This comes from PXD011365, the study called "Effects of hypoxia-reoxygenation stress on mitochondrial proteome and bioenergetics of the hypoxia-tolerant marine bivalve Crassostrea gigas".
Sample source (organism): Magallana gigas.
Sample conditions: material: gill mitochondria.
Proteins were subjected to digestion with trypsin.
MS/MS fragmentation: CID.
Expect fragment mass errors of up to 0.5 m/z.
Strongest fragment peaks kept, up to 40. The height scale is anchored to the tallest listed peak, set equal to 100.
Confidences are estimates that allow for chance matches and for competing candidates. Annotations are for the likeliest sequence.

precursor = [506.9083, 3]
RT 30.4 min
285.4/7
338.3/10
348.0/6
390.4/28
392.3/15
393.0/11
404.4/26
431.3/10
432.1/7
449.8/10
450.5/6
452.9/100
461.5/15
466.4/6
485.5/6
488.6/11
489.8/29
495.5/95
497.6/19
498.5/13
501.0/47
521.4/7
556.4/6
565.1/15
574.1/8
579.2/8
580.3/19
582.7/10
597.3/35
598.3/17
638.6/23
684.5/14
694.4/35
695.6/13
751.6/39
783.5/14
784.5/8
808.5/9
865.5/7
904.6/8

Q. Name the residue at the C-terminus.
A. Arginine, symbol R.

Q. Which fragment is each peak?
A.
338.3 y_2
404.4 y_6(2+) or b_7-H2O(2+)
452.9 y_7(2+)
461.5 b_8-H2O(2+)
466.4 y_3
501.0 precursor-H2O(3+)
521.4 y_8(2+)
565.1 y_9(2+)
580.3 y_4
597.3 b_5-H2O
638.6 y_10(2+)
694.4 y_5
695.6 y_5 M+1
904.6 y_7

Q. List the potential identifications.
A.
1. QDFSHPINNQYR (0.99)

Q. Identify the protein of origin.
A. Syntaxin-binding protein 1 (A0A8W8LH53), residues 86 to 97 (shared; other genes: 3).

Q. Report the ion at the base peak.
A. m/z 452.9 represents y_7(2+), namely the last 7 residues (PINNQYR), charge 2+.

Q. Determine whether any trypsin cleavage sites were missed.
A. Zero.

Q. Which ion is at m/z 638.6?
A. The ion y_10(2+) gives the peak at m/z 638.6; it corresponds to the last 10 residues (FSHPINNQYR), charge 2+.